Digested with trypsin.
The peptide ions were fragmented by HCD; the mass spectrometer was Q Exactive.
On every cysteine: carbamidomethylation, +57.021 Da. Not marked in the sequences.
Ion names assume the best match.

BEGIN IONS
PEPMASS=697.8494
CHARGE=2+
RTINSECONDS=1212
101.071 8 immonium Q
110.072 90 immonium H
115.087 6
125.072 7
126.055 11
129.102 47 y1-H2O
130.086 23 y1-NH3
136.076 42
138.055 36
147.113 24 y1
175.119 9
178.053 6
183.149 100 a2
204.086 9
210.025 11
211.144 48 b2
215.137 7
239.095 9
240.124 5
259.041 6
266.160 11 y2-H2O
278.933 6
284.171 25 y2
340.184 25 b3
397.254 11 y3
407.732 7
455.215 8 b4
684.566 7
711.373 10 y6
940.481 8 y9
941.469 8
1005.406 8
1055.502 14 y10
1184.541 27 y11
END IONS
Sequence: PLEDGTAGEQLHK
Confidence: secure, 99%
Calculated monoisotopic mass: 1393.6838 Da
Precursor error: +0.4 ppm
Intensity explained: 70%
Backbone bonds with an ion: 7 of 12
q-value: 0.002
Measured neutral mass: 1393.684 Da
Termini: one end was not made by the enzyme